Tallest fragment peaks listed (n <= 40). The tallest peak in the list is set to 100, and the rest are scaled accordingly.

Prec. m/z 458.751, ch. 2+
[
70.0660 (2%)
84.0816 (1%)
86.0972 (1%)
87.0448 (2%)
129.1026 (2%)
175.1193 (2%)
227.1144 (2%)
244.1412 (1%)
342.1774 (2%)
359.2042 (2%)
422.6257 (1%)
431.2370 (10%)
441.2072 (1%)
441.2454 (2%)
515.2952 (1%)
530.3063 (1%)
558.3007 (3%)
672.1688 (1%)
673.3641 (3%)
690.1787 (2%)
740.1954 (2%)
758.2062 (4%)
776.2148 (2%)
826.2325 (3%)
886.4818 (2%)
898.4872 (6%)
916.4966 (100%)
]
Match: SRSAGVPSR
Match probability: 90%
Elemental formula: C36H65N15O13 | Theoretical neutral mass: 915.4886 Da | Matched intensity: 75% | Backbone bonds with an ion: 4 of 8 | Protein: Polypyrimidine tract-binding protein 1 (PTBP1, P26599) | Location: 51-59 | Species: Homo sapiens | Observed mass: 915.487 Da
Interpreted peaks: [(916.4966, "prec"), (558.3007, "b6"), (673.3641, "y7"), (175.1193, "y1"), (227.1144, "b2-NH3"), (70.0660, "P immonium"), (342.1774, "y3-NH3"), (441.2454, "y4-NH3"), (359.2042, "y3"), (244.1412, "b2"), (530.3063, "a6"), (515.2952, "y5")]

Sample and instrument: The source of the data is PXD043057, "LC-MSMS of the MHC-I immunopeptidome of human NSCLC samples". The sample was sourced from Homo sapiens. Sample details: material: lung tumor tissue; clinical group: non-small cell lung carcinoma; extract: MHC class I immunoprecipitation (W6/32), eluted peptides. No digest: the peptides were measured without adding a protease. Data acquired on orbitrap.